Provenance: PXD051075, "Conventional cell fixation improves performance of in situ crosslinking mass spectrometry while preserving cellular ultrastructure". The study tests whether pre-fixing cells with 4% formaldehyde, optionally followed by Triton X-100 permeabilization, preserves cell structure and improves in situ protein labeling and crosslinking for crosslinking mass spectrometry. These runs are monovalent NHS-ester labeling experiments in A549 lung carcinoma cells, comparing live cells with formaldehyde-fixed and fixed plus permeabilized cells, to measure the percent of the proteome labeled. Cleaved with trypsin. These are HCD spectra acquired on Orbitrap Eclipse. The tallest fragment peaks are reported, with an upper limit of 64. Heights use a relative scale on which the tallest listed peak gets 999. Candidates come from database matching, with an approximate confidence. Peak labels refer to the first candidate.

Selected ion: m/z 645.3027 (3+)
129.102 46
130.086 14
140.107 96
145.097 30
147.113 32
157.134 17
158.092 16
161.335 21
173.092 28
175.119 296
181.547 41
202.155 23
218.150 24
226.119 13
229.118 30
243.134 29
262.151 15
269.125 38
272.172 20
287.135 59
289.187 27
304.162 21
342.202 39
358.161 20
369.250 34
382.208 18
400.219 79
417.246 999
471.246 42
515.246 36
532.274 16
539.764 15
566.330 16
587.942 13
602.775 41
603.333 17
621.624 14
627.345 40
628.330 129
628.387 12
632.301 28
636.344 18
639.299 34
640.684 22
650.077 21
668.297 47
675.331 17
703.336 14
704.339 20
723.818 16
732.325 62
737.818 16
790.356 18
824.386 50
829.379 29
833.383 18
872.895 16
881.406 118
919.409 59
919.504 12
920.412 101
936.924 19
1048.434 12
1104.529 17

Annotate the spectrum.
ion	m/z
y1	147.113
y2	218.150
y3	289.187
y3^2	145.097
y6	675.331
y7	790.356
y8	919.409
y9	1048.434
y10^2	602.775
y11^2	668.297
y12^2	732.325
y13^2	824.386
y14^2	881.406
y14^3	587.942
y15^3	621.624
b2	173.092
b3	287.135
y1-18	129.102
y1-17	130.086
y4-18	400.219
y12-17^2	723.818
y14-17^2	872.895
b3-18	269.125
parent-18^3	639.299

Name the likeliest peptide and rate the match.
ATNK(prop)QMREEDQEEAAK
Certainty: probable